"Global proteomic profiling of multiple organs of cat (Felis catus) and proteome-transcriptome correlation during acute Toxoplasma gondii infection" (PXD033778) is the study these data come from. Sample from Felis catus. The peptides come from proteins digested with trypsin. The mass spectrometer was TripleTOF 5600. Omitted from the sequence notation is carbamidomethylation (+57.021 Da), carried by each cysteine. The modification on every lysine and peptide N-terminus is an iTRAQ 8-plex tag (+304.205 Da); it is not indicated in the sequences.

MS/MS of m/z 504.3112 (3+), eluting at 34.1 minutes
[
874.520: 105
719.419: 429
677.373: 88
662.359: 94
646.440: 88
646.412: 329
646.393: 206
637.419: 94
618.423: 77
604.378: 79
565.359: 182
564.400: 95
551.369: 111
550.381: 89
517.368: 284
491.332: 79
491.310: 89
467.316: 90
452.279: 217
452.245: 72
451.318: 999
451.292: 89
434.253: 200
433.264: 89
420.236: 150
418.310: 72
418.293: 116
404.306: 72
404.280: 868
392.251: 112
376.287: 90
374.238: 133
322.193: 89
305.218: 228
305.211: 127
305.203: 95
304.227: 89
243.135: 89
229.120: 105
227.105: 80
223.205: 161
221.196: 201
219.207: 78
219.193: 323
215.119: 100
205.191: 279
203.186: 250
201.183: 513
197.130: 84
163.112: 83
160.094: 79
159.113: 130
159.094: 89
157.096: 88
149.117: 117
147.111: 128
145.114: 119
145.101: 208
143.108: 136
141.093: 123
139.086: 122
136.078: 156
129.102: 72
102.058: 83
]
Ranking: {"VLELDSVK": "99%"}
Modifications: only the fixed ones | Monoisotopic mass: 1509.9228 Da | Bonds covered: 6 of 7 | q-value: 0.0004 | Source protein: TOG domain-containing protein (PPP2R1B, A0ABI7Y7A7) | Protein's organism: Felis catus
Annotation: 305.211 = cleaved tag, 376.287 = a1, 404.280 = b1, 433.264 = y5²⁺, 451.318 = y1, 517.368 = b2, 550.381 = y2, 618.423 = a3, 637.419 = y3, 646.412 = b3, 874.520 = b5